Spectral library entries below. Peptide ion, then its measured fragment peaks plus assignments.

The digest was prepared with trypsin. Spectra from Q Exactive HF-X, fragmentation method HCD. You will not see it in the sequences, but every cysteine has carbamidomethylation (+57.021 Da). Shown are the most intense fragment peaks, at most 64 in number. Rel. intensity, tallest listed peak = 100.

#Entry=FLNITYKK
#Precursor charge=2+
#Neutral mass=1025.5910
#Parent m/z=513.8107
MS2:
  m/z:102.057 RelativeIntensity:4
  m/z:110.073 RelativeIntensity:7
  m/z:120.083 RelativeIntensity:100 assignment:imm. F
  m/z:129.104 RelativeIntensity:31 assignment:y1-H2O+
  m/z:130.088 RelativeIntensity:12 assignment:y1-NH3+
  m/z:136.064 RelativeIntensity:5
  m/z:136.078 RelativeIntensity:18 assignment:imm. Y
  m/z:141.068 RelativeIntensity:3
  m/z:141.104 RelativeIntensity:3
  m/z:147.115 RelativeIntensity:19 assignment:y1+
  m/z:155.083 RelativeIntensity:3
  m/z:155.120 RelativeIntensity:5
  m/z:158.095 RelativeIntensity:8
  m/z:173.095 RelativeIntensity:9
  m/z:175.121 RelativeIntensity:9
  m/z:183.116 RelativeIntensity:5
  m/z:186.090 RelativeIntensity:8
  m/z:200.142 RelativeIntensity:26 assignment:int. LN-CO
  m/z:201.090 RelativeIntensity:15
  m/z:207.114 RelativeIntensity:4
  m/z:228.138 RelativeIntensity:11 assignment:int. LN
  m/z:233.168 RelativeIntensity:61 assignment:a2+
  m/z:244.170 RelativeIntensity:3
  m/z:260.200 RelativeIntensity:3
  m/z:261.163 RelativeIntensity:16 assignment:b2+
  m/z:275.213 RelativeIntensity:9 assignment:y2+
  m/z:285.160 RelativeIntensity:7
  m/z:287.142 RelativeIntensity:3
  m/z:291.676 RelativeIntensity:8
  m/z:292.171 RelativeIntensity:8 assignment:int. YK
  m/z:311.176 RelativeIntensity:5 assignment:int. NIT-H2O
  m/z:319.116 RelativeIntensity:3
  m/z:329.190 RelativeIntensity:3 assignment:int. NIT
  m/z:340.203 RelativeIntensity:9
  m/z:375.208 RelativeIntensity:10 assignment:b3+
  m/z:387.277 RelativeIntensity:3
  m/z:393.218 RelativeIntensity:2 assignment:int. TYK
  m/z:413.739 RelativeIntensity:5
  m/z:430.740 RelativeIntensity:2
  m/z:438.277 RelativeIntensity:7 assignment:y3+
  m/z:440.273 RelativeIntensity:4 assignment:y7++
  m/z:445.283 RelativeIntensity:6
  m/z:466.247 RelativeIntensity:6
  m/z:474.239 RelativeIntensity:4
  m/z:496.301 RelativeIntensity:2
  m/z:497.277 RelativeIntensity:3
  m/z:533.290 RelativeIntensity:3
  m/z:538.782 RelativeIntensity:3
  m/z:539.330 RelativeIntensity:15 assignment:y4+
  m/z:540.327 RelativeIntensity:3
  m/z:574.299 RelativeIntensity:3
  m/z:574.802 RelativeIntensity:3
  m/z:579.334 RelativeIntensity:6
  m/z:582.345 RelativeIntensity:6
  m/z:624.342 RelativeIntensity:4
  m/z:652.414 RelativeIntensity:9 assignment:y5+
  m/z:656.328 RelativeIntensity:3
  m/z:679.398 RelativeIntensity:16
  m/z:742.399 RelativeIntensity:14
  m/z:749.430 RelativeIntensity:6 assignment:y6-NH3+
  m/z:766.456 RelativeIntensity:45 assignment:y6+
  m/z:826.470 RelativeIntensity:4
  m/z:841.468 RelativeIntensity:6
  m/z:879.541 RelativeIntensity:9 assignment:y7+
//
ID confidence: almost certain, 99%